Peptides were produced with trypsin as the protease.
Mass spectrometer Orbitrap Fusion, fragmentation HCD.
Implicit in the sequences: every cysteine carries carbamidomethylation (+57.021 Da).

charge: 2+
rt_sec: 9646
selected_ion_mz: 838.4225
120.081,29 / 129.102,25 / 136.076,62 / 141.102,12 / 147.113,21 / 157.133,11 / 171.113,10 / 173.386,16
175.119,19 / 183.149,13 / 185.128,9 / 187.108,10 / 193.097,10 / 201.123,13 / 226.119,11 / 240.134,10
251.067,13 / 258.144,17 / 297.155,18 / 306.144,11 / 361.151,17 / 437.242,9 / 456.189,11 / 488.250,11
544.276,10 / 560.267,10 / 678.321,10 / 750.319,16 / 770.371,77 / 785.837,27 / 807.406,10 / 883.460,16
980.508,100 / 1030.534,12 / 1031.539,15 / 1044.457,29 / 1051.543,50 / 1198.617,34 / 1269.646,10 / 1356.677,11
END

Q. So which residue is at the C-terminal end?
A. Lysine, symbol K.

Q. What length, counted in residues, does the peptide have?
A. Number of residues: 15.

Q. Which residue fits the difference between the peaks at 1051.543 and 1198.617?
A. The gap amounts to 147.074; the matching residue is phenylalanine (F) at residue mass 147.068.

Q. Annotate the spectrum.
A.
147.11,y1 +K
544.28,y4 +SFY
770.37,y6 +PE
883.46,y7 +L
980.51,y8 +P
1051.54,y9 +A
1198.62,y10 +F
1269.65,y11 +A
1356.68,y12 +S
678.32,b7-H2O
129.10,a2
306.14,internal-SAF
437.24,internal-PLPE
120.08,Imm-F
136.08,Imm-Y

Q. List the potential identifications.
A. VGYSAFAPLPESFYK
Confidence in the match: high

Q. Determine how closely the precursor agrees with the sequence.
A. Expected m/z 838.4220; deviation +0.6 ppm.

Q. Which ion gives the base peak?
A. m/z 980.508 represents y8, namely the last 8 residues (PLPESFYK), charge 1+.

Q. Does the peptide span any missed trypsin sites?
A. No missed sites.